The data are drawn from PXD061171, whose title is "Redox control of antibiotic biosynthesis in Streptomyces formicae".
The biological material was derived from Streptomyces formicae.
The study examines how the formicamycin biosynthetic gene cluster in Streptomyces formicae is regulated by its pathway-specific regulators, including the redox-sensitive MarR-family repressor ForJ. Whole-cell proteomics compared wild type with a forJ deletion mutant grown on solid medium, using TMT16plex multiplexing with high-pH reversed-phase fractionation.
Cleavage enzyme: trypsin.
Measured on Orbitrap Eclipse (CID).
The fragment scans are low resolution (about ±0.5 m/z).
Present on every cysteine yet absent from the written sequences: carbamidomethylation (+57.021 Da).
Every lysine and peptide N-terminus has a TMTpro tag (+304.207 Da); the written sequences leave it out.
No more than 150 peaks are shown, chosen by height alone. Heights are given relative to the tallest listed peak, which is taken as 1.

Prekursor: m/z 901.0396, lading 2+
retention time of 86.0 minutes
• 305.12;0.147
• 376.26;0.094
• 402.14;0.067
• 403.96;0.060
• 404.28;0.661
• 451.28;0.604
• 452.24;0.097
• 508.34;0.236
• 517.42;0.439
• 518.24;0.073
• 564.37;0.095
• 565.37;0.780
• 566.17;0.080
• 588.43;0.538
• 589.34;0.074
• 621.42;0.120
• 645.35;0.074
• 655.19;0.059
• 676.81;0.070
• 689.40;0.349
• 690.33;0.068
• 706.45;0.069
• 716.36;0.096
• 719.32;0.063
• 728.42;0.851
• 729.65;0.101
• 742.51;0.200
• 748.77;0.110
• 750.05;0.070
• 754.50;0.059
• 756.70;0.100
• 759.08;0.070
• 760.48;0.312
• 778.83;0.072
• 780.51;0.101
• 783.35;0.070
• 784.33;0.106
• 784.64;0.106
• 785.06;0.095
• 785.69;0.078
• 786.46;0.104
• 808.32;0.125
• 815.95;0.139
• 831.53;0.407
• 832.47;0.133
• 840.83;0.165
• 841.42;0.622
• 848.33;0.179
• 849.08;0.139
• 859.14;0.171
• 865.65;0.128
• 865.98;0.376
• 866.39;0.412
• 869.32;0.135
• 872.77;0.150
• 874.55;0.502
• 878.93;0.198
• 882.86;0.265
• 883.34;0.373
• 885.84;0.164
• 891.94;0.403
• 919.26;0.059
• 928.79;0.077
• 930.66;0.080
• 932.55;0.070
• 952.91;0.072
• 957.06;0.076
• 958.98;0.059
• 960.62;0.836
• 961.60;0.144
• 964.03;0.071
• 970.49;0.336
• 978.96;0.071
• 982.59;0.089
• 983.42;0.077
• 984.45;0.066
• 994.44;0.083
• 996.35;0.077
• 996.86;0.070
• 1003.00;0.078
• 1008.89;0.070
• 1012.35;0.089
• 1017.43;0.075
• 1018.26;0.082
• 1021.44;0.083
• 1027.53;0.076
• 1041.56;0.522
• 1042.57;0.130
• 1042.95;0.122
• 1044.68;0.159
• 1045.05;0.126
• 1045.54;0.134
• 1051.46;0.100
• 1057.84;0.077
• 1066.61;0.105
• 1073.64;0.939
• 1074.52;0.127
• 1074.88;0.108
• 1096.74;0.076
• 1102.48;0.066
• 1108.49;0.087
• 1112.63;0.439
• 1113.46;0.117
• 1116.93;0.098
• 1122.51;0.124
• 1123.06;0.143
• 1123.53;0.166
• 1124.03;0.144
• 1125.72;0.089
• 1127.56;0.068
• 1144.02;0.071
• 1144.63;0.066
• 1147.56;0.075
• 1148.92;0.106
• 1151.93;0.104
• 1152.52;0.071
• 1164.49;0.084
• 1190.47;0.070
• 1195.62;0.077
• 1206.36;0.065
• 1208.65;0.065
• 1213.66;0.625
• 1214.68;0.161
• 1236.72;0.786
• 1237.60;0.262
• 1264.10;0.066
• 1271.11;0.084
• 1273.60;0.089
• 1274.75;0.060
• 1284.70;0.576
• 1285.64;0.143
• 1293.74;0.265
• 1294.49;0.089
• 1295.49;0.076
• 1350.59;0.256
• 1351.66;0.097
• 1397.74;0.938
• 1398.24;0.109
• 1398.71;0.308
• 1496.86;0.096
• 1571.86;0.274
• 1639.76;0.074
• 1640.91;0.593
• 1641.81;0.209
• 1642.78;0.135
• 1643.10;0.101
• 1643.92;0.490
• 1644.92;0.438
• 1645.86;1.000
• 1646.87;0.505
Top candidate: VLATAAELYGGK
Reliability: 99%
PTMs: only the fixed ones
Chemical formula: C70[13C]14H139N15[15N]4O23
Calculated monoisotopic mass: 1800.0642 Da
Precursor mass error: +0.2 ppm
Bond coverage: 11 of 11
Order not fixed by the main ion series: none
Identified fragments: a1 = 376.26, b1 = 404.28, y1 = 451.28, y1 isotope = 452.24, y2 = 508.34, b2 = 517.42, b2 isotope = 518.24, y3 = 565.37, b3 = 588.43, b3 isotope = 589.34, b4 = 689.40, b4 isotope = 690.33, y4 = 728.42, b5-H2O = 742.51, b5 = 760.48, b6 = 831.53, b6 isotope = 832.47, y5 = 841.42, prec-H2O++ = 891.94, a7 = 932.55, b7 = 960.62, b7 isotope = 961.60, y6 = 970.49, y7 = 1041.56, y7 isotope = 1042.57, b8 = 1073.64, b8 isotope = 1074.52, y8 = 1112.63, y8 isotope = 1113.46, y9-H2O = 1195.62, y9 = 1213.66, y9 isotope = 1214.68, b9 = 1236.72, b9 isotope = 1237.60, y10 = 1284.70, y10 isotope = 1285.64, b10 = 1293.74, y11 = 1397.74